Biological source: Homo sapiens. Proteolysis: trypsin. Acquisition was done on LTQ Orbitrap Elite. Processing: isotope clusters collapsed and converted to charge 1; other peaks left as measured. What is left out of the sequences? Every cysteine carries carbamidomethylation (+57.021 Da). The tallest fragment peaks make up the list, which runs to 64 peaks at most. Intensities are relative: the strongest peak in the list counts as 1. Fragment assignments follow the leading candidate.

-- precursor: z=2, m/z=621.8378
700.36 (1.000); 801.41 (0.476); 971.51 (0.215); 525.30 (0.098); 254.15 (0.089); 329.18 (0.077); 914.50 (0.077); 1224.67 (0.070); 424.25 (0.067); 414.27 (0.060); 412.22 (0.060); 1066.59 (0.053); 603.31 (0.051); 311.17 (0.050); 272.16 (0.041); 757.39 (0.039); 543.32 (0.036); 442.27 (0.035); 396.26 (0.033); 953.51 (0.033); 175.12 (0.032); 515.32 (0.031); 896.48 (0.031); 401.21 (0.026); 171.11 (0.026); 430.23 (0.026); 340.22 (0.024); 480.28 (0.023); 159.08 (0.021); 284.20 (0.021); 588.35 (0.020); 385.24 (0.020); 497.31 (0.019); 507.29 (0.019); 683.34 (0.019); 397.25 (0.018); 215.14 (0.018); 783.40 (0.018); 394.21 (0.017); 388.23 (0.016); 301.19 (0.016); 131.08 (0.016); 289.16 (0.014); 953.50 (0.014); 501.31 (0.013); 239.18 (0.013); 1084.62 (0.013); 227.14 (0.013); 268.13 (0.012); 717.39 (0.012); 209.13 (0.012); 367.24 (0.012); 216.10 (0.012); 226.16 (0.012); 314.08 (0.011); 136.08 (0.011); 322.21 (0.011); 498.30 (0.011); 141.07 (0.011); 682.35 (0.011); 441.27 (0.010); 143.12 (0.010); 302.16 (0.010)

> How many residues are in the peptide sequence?
12 residues long.

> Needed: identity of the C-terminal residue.
Arginine, written R.

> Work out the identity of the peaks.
{"a2": 131.08, "b2-H2O": 141.07, "internal LG-CO": 143.12, "b2": 159.08, "internal LG": 171.11, "y1": 175.12, "internal TL": 215.14, "b3-H2O": 254.15, "b3": 272.16, "internal LGL": 284.20, "a4": 301.19, "b4-H2O": 311.17, "b4": 329.18, "internal TLGL": 385.24, "y7(2+)": 401.21, "a5": 414.27, "b5-H2O": 424.25, "b5": 442.27, "a6": 515.32, "b6-H2O": 525.30, "b6": 543.32, "y5": 603.31, "y6-H2O": 682.35, "y6-NH3": 683.34, "y6": 700.36, "y7-H2O": 783.40, "y7": 801.41, "y8-H2O": 896.48, "y8": 914.50, "y9-H2O": 953.50, "y9": 971.51, "y10-H2O": 1066.59, "y10": 1084.62}

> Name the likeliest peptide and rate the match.
GTLGLTPPTTER [confident, 99%]